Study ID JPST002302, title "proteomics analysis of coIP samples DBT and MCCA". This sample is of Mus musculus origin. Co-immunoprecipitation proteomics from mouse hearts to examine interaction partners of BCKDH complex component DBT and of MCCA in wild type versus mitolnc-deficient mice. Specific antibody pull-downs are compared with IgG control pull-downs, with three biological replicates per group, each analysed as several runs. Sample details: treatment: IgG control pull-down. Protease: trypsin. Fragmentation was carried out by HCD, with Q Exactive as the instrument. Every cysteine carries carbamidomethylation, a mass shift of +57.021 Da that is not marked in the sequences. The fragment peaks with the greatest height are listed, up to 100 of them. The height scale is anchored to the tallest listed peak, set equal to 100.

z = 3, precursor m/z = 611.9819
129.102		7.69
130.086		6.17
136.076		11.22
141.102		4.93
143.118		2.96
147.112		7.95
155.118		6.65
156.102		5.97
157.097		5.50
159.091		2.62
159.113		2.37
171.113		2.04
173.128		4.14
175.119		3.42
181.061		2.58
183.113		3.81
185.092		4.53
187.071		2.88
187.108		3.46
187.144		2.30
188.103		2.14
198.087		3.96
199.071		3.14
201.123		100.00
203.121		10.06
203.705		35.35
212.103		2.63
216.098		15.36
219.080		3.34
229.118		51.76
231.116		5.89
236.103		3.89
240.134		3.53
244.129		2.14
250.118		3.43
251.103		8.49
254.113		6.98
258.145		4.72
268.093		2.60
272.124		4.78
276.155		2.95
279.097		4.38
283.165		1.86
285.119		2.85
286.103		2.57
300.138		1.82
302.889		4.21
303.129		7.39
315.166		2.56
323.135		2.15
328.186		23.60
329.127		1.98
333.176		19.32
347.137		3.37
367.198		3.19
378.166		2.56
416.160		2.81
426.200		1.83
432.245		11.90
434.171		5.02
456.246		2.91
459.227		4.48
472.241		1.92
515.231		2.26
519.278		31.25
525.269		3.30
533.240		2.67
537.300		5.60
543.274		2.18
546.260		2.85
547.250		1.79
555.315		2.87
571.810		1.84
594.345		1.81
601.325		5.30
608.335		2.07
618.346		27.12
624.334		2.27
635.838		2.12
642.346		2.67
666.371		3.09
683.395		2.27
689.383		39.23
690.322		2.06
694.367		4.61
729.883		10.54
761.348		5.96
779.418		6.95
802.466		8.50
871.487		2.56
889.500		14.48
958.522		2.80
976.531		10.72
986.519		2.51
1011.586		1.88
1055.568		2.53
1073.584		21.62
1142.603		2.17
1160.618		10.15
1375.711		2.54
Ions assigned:
147.112 y1
276.155 y2
333.176 y3
432.245 y4
519.278 y5
618.346 y6
689.383 y7
802.466 y8
889.500 y9
976.531 y10
1073.584 y11
537.300 y11^2
1160.618 y12
1375.711 y14
229.118 b2
328.186 b3
459.227 b4
546.260 b5
761.348 b7
129.102 y1-H2O
130.086 y1-NH3
258.145 y2-H2O
315.166 y3-H2O
601.325 y6-NH3
871.487 y9-H2O
958.522 y10-H2O
1055.568 y11-H2O
1142.603 y12-H2O
571.810 y12-H2O^2
635.838 y13-H2O^2
201.123 a2
143.118 int. AV-CO
157.097 int. VG
159.113 int. VS-CO
171.113 int. AV
185.092 int. SP
187.071 int. GE
187.108 int. VS
188.103 int. SQ-CO
198.087 int. SQ-H2O
203.121 int. VM-CO
216.098 int. SQ
219.080 int. MS
231.116 int. VM
244.129 int. SVG
254.113 int. SPS-H2O
272.124 int. SPS
285.119 int. SQS-H2O
303.129 int. SQS
329.127 int. MSQ-H2O
347.137 int. MSQ
434.171 int. MSQS
456.246 int. PSSLA
555.315 int. PSSLAV
Interpretation: DIVMSQSPSSLAVSVGEK [high]
Calculated monoisotopic mass: 1832.9190 Da; Intensity explained: 74%; Observed mass: 1832.924 Da; Stretches of unproven order: D1-I2